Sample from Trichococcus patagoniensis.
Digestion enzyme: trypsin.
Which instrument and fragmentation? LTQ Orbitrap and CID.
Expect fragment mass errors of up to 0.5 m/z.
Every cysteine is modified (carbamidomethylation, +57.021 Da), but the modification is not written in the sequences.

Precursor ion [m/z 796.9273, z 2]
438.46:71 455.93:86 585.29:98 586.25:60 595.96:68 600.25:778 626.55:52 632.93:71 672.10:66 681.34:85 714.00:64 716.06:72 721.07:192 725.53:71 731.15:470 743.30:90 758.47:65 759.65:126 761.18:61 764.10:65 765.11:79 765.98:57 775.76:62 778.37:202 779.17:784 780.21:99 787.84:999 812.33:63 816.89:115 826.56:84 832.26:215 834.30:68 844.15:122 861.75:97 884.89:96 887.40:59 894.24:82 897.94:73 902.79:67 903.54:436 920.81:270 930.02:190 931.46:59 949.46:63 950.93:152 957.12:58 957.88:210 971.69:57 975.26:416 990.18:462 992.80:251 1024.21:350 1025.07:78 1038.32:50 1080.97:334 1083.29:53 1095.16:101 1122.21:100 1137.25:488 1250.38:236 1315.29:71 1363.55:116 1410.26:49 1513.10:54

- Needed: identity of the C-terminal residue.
  K (lysine).

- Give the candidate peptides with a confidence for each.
  QTLLFSATMPDQIK, 99%

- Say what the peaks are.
    787.84 precursor-H2O++
  600.25 y5
  1137.25 y10
  731.15 y6
  990.18 y9
  903.54 y8
  975.26 b9-H2O
  1250.38 y11
  832.26 y7
  844.15 b8-H2O
  1363.55 y12
  585.29 b5-H2O
  743.30 b7-H2O
  455.93 b4
  834.30 a8
  672.10 b6-H2O
  761.18 b7

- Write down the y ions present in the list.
  y5, y6, y7, y8, y9, y10, y11 and y12.

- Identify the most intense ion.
  The identity of the m/z 787.84 peak is precursor-H2O++: the whole peptide after loss of water.

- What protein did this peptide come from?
  DEAD-box ATP-dependent RNA helicase CshA (cshA, A0A2T5IF61), residues 176 to 189.